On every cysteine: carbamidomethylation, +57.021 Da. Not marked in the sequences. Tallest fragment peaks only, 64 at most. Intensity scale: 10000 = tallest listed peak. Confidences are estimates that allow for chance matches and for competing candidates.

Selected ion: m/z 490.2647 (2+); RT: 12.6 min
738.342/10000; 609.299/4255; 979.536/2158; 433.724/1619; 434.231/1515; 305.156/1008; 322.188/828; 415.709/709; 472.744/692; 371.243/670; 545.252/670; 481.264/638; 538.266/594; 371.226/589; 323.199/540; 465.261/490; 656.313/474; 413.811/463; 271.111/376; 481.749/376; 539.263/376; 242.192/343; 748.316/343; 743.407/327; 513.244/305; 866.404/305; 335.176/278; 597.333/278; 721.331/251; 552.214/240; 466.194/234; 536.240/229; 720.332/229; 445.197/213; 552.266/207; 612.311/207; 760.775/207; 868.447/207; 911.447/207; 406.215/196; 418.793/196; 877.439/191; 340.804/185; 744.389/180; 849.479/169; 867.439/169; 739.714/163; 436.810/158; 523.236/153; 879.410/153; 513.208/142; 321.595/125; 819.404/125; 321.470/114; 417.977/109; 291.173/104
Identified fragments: 305.156 y5++ | 322.188 y2 | 371.226 b3 | 433.724 y7++ | 481.264 prec-H2O++ | 481.749 prec-NH3++ | 538.266 y4 | 609.299 y5 | 720.332 y6-H2O | 738.342 y6
Peptide call: LKEASEFR 99%
Chemical formula: C43H70N12O14
Calculated mass: 978.5134 Da
Mass error: +1.4 ppm
Cleavages seen: 5 of 7
Order not fixed by the main ion series: S5-E6, F7-R8

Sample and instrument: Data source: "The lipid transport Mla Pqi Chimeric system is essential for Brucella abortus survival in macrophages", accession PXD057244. Organism(s): Brucella abortus. The sample: material: cell lysate; extract: Strep-tag affinity pull-down of MpcA (MagStrep XT beads). For digestion, trypsin was used. The spectra were recorded on timsTOF Pro.